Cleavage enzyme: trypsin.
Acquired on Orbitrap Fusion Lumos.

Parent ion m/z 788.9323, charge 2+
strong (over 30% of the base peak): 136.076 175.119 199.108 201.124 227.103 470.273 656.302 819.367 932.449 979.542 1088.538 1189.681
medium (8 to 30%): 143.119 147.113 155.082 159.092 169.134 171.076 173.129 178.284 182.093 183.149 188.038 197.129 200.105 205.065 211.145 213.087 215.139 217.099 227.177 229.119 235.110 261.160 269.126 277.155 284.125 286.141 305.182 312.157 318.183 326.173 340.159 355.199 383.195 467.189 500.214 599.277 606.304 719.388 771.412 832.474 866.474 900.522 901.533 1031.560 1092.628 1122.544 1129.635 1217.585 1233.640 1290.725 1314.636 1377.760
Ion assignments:
mz,ion
175.119,y_1
606.304,y_6
719.388,y_7
832.474,y_8
979.542,y_9
1092.628,y_10
1189.681,y_11
1290.725,y_12
1377.760,y_13
200.105,b_2
182.093,b_2-18
269.126,b_3-18
286.141,internal STP
Rank 1: QASTPIFLLATAGMR - very strong, 99%
Chemical formula: C70H117N19O20S | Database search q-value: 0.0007